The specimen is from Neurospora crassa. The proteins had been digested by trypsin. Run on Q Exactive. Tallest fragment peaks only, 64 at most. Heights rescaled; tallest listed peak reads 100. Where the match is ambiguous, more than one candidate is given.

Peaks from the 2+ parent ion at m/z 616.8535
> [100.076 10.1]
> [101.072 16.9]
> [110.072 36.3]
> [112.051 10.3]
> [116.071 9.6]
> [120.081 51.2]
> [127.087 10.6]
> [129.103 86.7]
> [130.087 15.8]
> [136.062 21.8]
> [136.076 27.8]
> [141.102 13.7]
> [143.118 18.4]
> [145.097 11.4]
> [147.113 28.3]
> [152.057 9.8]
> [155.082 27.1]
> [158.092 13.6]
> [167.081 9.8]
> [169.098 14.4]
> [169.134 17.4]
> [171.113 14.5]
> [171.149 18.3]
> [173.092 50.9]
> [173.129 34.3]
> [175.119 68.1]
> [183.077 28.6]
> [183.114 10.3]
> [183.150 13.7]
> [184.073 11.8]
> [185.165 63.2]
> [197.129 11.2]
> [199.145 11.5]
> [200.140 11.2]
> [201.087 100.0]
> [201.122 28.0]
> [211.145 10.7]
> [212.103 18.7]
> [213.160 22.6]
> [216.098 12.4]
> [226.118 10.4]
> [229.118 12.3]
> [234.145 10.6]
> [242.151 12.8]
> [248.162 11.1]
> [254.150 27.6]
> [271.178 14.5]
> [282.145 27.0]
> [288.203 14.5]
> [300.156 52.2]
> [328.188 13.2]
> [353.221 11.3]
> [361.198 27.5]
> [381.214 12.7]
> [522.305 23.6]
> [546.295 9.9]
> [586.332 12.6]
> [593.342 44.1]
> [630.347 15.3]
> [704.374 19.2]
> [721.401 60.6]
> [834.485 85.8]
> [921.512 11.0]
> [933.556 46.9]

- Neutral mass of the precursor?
  Result 1231.692 Da; calc: (m/z − 1.00728) × 2.

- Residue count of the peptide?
  It has 11 residues.

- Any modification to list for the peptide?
  No, there is none to report.

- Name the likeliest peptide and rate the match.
  EAVVLQASFLR [99%]

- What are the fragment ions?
  101.072: imm. Q; 120.081: imm. F; 143.118: internal AV-CO; 158.092: y1-NH3; 171.113: internal AV; 171.149: internal VV-CO; 173.092: a2; 175.119: y1; 183.077: b2-H2O; 185.165: internal VL-CO; 199.145: internal VV; 201.087: b2; 213.160: internal VL; 242.151: internal LQ; 271.178: y2-NH3; 282.145: b3-H2O; 288.203: y2; 300.156: b3; 381.214: b4-H2O; 522.305: y4; 593.342: y5; 704.374: y6-NH3; 721.401: y6; 834.485: y7; 933.556: y8

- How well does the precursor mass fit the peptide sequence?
  The mass error is 0.0 ppm, as the calculated m/z is 616.8535.

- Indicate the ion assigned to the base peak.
  m/z 201.087 = b2; the first 2 residues (EA), charge 1+.

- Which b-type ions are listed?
  b2 and b3.

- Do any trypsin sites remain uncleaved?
  No, none.